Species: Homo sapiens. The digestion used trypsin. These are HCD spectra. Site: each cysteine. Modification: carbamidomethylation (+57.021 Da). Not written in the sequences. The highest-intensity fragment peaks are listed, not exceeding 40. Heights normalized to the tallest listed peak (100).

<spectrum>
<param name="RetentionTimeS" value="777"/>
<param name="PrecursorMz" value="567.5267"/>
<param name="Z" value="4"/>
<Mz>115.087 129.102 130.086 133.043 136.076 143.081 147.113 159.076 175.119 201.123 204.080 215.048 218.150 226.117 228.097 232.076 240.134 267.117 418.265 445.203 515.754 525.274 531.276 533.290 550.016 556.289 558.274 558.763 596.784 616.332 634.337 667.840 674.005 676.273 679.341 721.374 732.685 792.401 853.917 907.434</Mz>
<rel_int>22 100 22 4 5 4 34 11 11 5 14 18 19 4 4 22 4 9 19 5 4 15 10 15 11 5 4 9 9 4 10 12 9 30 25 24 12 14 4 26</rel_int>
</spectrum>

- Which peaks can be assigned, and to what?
  y1 at 147.11 | y2 at 218.15 | y4 at 418.27 | y5 at 533.29 | y6 at 634.34 | y7 at 721.37 | y8 at 792.40 | y9 at 907.43 | y13++ at 667.84 | y15+++ at 531.28 | y16++ at 853.92 | y19+++ at 679.34 | y20+++ at 732.69 | b2 at 232.08 | b6 at 676.27 | y1-H2O at 129.10 | y1-NH3 at 130.09 | y2-NH3 at 201.12 | y6-H2O at 616.33 | a2 at 204.08 | int AS at 159.08 | int SNKD at 445.20 | imm(C(cam)) at 133.04

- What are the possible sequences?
  ACSNKDEKGEKIN[Deamidated]ASTDSLAK - almost certain, 99%

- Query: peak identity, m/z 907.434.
  m/z 907.434 represents y9, namely the last 9 residues (NASTDSLAK), charge 1+.

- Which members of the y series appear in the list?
  y1, y2, y4, y5, y6, y7, y8, y9, y13, y15, y16, y19 and y20.